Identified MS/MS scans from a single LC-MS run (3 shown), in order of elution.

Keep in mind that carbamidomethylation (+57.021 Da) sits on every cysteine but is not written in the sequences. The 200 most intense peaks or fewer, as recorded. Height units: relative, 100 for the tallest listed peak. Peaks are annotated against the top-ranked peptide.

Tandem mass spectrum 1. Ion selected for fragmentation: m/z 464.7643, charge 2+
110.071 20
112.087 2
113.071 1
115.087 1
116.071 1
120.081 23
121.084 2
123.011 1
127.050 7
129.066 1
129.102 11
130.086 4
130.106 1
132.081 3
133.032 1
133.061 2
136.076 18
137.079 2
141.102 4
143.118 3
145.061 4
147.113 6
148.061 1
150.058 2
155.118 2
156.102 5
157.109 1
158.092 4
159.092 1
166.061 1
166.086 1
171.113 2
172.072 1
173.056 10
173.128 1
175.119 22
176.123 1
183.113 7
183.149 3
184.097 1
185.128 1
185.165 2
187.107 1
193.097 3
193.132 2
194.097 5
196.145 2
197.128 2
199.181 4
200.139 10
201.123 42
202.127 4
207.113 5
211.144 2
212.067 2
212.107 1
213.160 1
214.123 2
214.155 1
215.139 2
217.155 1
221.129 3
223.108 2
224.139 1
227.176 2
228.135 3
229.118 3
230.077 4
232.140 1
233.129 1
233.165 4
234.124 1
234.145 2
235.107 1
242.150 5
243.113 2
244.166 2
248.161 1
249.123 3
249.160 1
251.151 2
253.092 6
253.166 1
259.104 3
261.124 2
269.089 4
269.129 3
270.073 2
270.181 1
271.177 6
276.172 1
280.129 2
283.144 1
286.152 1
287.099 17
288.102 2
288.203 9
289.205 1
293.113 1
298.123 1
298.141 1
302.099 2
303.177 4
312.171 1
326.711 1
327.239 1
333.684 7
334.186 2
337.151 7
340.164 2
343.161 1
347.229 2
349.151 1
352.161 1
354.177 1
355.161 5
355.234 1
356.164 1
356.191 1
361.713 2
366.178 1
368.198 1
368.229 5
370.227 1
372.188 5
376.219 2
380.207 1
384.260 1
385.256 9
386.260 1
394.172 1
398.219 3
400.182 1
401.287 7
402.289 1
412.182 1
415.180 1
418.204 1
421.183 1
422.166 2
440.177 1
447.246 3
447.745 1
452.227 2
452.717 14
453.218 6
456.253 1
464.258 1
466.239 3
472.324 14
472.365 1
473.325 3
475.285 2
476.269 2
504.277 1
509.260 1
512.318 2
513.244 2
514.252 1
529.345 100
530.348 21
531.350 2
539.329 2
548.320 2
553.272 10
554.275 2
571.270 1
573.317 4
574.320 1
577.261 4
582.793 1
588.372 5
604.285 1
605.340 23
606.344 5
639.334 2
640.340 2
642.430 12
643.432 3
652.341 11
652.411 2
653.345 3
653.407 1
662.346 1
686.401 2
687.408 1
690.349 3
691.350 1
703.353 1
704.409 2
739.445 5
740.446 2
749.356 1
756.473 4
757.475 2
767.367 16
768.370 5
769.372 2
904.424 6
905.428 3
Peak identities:
- y1 +R, 175.119
- y2 +L, 288.203
- y3 +L, 401.287
- y4 +A, 472.324
- y5 +G, 529.345
- y6 +I, 642.430
- y7 +N, 756.473
- b2 +GD, 173.056
- b3 +N, 287.099
- b4 +I, 400.182
- y1-H2O, 157.109
- y1-NH3, 158.092
- y2-NH3, 271.177
- y3-NH3, 384.260
- y5-NH3, 512.318
- y7-NH3, 739.445
- y7-NH3^2, 370.227
- b3-H2O, 269.089
- b3-NH3, 270.073
- b5-NH3, 440.177
- a2, 145.061
- a3, 259.104
- a4, 372.188
- prec-NH3^2, 456.253
- internal-IGA, 242.150
- internal-DNI, 343.161
- internal-IGAL, 355.234
- internal-NIGA, 356.191
- imm(R-NH3), 112.087
- y1 M+1, 176.123
- b3 M+1, 288.102
- y2 M+1, 289.205
- y3 M+1, 402.289
- y4 M+1, 473.325
- y5 M+1, 530.348
- y5 M+2, 531.350
- y6 M+1, 643.432
- y7-NH3 M+1, 740.446
- y7 M+1, 757.475
Likeliest peptide: GDNIGALLR - 99%
Mods: none | Precursor error: +0.3 ppm | Cleavages seen: 7 of 8 | From protein: Elongation factor Tu (tuf, A0A857DGL7) | Specificity: one end was not made by the enzyme

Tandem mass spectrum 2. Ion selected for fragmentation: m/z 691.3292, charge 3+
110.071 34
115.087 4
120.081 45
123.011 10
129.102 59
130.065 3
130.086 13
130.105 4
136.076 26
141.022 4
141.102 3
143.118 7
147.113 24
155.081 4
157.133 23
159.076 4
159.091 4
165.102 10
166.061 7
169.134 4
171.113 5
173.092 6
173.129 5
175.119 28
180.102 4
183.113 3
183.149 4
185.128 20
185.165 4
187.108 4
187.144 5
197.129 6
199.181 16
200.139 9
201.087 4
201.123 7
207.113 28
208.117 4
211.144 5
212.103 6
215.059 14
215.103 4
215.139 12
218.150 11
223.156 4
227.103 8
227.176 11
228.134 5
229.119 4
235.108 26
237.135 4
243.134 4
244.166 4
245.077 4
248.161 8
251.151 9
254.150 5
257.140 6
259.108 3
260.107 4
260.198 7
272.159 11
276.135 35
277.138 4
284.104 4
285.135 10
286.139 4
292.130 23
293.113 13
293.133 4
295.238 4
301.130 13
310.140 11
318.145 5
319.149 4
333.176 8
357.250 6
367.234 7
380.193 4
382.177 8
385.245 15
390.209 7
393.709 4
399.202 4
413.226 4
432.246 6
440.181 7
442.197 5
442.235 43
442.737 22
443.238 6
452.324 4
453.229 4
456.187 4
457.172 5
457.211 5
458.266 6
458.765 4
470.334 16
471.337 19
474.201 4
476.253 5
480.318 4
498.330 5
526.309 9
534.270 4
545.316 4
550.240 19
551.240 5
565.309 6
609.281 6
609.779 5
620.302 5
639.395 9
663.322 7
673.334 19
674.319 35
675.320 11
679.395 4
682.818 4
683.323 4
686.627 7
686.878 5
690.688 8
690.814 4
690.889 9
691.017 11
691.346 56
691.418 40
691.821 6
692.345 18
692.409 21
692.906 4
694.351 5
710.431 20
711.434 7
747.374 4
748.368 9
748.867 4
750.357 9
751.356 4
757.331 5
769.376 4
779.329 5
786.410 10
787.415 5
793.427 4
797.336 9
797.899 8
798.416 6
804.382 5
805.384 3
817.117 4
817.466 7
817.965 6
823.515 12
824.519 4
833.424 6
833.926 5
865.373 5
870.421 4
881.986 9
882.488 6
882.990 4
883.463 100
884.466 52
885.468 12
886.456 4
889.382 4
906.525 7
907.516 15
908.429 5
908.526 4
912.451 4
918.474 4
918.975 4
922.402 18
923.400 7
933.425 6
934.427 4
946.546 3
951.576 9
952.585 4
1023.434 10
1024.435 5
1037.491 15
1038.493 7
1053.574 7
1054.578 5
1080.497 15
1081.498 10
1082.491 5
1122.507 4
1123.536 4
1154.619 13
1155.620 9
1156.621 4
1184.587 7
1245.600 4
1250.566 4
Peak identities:
- y1 +R, 175.119
- y4 +GAS, 390.209
- y5 +C, 550.240
- y6 +L, 663.322
- y7 +S, 750.357
- y9 +GD, 922.402
- b2 +NL, 228.134
- b5 +THV, 565.309
- b6 +E, 694.351
- b7 +V, 793.427
- b9 +DE, 1037.491
- a2, 200.139
- imm(H), 110.071
- y5 M+1, 551.240
- y7 M+1, 751.356
- y9 M+1, 923.400
- b9 M+1, 1038.493
Likeliest peptide: NLTHVEVDELGDSLCGASR - 90%
Mods: only the fixed ones | Precursor error: +0.8 ppm | Cleavages seen: 11 of 18

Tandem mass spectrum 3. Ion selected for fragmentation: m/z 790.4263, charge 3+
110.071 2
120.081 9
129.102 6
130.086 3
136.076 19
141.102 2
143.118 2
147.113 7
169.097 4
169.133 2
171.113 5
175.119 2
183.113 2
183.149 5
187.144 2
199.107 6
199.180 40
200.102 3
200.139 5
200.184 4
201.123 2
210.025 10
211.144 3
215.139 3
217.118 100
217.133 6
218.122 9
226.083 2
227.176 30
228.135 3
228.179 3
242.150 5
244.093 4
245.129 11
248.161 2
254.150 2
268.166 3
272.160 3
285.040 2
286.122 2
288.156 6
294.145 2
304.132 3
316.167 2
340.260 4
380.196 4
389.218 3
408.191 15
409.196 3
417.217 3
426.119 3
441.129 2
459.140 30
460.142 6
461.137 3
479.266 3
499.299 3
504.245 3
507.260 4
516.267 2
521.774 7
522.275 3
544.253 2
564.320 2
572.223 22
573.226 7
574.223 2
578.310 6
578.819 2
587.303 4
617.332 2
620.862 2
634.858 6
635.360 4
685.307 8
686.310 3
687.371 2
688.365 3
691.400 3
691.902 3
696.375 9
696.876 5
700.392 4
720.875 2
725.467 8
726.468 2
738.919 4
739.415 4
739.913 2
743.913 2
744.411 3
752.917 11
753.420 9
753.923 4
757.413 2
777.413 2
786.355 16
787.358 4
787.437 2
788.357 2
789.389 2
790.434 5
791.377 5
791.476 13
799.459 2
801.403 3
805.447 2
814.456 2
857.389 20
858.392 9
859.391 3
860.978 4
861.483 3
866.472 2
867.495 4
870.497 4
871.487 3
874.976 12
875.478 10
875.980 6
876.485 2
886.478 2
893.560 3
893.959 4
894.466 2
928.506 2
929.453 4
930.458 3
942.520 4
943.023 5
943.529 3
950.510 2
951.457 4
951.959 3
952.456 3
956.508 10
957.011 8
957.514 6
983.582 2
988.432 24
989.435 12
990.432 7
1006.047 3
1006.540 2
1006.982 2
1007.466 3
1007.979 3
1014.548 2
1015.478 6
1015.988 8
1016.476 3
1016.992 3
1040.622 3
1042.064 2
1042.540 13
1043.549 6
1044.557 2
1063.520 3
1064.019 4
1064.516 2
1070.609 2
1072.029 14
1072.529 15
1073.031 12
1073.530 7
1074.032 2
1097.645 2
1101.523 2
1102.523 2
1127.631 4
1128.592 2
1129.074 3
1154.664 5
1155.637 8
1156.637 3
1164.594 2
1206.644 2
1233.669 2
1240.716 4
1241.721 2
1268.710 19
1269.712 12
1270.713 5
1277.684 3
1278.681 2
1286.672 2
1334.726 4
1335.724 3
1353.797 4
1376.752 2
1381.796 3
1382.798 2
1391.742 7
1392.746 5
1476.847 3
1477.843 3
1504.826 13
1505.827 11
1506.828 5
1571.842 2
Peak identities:
- y2 +PT, 217.118
- y3 +A, 288.156
- y22^2, 1128.592
- b2 +IG, 171.113
- b3 +T, 272.160
- b8, 805.447
- b13, 1334.726
- b14 +G, 1391.742
- b14^2, 696.375
- b15 +I, 1504.826
- b15^2, 752.917
- b17^2 +PF, 874.976
- b18^2 +Y, 956.508
- b19^2 +V, 1006.047
- y2-H2O, 199.107
- b3-H2O, 254.150
- b4-H2O, 417.217
- b5-H2O, 504.245
- b6-H2O, 617.332
- b7-H2O, 688.365
- b8-H2O, 787.437
- b14-H2O^2, 687.371
- b15-H2O^2, 743.913
- a2, 143.118
- internal-VAA, 242.150
- internal-GIP, 268.166
- internal-PFY, 408.191
- internal-PFYV, 507.260
- imm(H), 110.071
- imm(F), 120.081
- imm(Y), 136.076
- y2 M+1, 218.122
- internal-PFY M+1, 409.196
- b14^2 M+1, 696.876
- b15-H2O^2 M+1, 744.411
- b15^2 M+1, 753.420
- b15^2 M+2, 753.923
- b17^2 M+1, 875.478
- b17^2 M+2, 875.980
- b17^2 M+3, 876.485
- b18^2 M+1, 957.011
- b18^2 M+2, 957.514
- b19^2 M+1, 1006.540
- b13 M+1, 1335.724
- b14 M+1, 1392.746
- b15 M+1, 1505.827
- b15 M+2, 1506.828
Likeliest peptide: IGTYSLAVLAHAHGIPFYVAAPT - 90%
Mods: none | Precursor error: -0.4 ppm | Cleavages seen: 12 of 22 | Specificity: one end was not made by the enzyme

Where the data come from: Digestion: trypsin. Instrument and fragmentation method: Orbitrap Exploris 480, HCD.